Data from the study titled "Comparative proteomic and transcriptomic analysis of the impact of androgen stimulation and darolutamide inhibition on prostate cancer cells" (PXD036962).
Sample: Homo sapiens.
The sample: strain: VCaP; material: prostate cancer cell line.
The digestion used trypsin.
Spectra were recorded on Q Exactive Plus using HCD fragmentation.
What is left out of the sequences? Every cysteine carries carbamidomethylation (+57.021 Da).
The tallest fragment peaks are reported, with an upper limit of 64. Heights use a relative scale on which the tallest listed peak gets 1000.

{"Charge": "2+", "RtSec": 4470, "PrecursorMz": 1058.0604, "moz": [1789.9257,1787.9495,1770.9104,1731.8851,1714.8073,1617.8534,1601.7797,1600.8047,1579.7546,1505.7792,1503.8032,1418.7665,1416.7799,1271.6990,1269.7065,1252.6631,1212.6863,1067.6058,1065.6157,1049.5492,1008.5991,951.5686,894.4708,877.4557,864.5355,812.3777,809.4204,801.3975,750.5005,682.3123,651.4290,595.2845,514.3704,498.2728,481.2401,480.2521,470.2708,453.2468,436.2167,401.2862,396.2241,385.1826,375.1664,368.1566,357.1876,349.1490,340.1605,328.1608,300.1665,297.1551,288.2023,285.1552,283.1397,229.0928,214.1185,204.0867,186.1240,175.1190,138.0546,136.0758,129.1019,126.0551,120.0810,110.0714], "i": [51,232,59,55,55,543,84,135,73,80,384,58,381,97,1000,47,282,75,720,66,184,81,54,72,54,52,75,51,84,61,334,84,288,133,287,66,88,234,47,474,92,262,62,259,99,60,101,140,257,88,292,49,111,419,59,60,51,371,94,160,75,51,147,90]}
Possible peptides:
1. GGNVGINSFGFGGSNVHIILR (0.99)
Formula: C94H147N29O27
Calculated mass: 2114.1021 Da
Error: +2.0 ppm
Matched intensity: 82%
Cleavages seen: 18 of 20
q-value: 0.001
Protein: Fatty acid synthase (FASN, P49327)
Position in protein: 385-405
Neutral mass: 2114.106 Da
Interpreted peaks: [(110.0714, "imm. H"), (120.0810, "imm. F"), (175.1190, "y1"), (186.1240, "internal NV-CO"), (214.1185, "internal NV"), (229.0928, "b3"), (285.1552, "internal GIN"), (288.2023, "y2"), (300.1665, "a4"), (328.1608, "b4"), (349.1490, "internal NSF"), (357.1876, "a5"), (368.1566, "b5-NH3"), (385.1826, "b5"), (401.2862, "y3"), (470.2708, "a6"), (480.2521, "b6-H2O"), (481.2401, "b6-NH3"), (498.2728, "b6"), (514.3704, "y4"), (595.2845, "b7-NH3"), (651.4290, "y5"), (682.3123, "b8-NH3"), (750.5005, "y6"), (809.4204, "y15^2"), (864.5355, "y7"), (894.4708, "y17^2"), (951.5686, "y8"), (1008.5991, "y9"), (1049.5492, "precursor-NH3^2"), (1065.6157, "y10"), (1212.6863, "y11"), (1252.6631, "y12-NH3"), (1269.7065, "y12"), (1416.7799, "y13"), (1503.8032, "y14"), (1600.8047, "y15-NH3"), (1617.8534, "y15"), (1714.8073, "b18"), (1770.9104, "y17-NH3"), (1787.9495, "y17")]